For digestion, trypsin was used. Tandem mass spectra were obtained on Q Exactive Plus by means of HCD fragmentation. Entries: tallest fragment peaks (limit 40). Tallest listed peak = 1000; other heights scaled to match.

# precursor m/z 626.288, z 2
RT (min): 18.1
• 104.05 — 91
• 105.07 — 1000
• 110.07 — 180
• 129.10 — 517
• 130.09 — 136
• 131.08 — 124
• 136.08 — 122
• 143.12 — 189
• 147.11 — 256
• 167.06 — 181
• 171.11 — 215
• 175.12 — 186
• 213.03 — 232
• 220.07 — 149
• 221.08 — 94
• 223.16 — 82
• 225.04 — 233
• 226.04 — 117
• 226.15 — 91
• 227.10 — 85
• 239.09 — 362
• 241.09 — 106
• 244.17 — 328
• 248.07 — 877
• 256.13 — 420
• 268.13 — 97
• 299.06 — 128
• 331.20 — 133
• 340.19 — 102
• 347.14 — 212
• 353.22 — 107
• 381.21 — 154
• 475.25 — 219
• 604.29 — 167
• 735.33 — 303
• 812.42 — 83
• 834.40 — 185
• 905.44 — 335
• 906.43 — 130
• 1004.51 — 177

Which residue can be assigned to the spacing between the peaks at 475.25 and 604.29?
The gap amounts to 129.04; the matching residue is glutamate (E) at residue mass 129.04.

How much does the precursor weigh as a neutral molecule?
Mass (neutral) 1250.561 Da, computed as (m/z − 1.00728) × 2.

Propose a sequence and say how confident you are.
SC[+57.0215]VAVMEGSSPK - 99%

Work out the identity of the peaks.
104.05 imm M, 129.10 y1-H2O, 130.09 y1-NH3, 143.12 int VA-CO, 147.11 y1, 171.11 int VA, 220.07 a2, 226.15 y2-H2O, 244.17 y2, 248.07 b2, 331.20 y3, 347.14 b3, 475.25 y5, 604.29 y6, 735.33 y7, 834.40 y8, 905.44 y9, 1004.51 y10

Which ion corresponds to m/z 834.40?
Ion y8 is the peak at m/z 834.40: the last 8 residues (VMEGSSPK), charge 1+.

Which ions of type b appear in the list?
b2 and b3.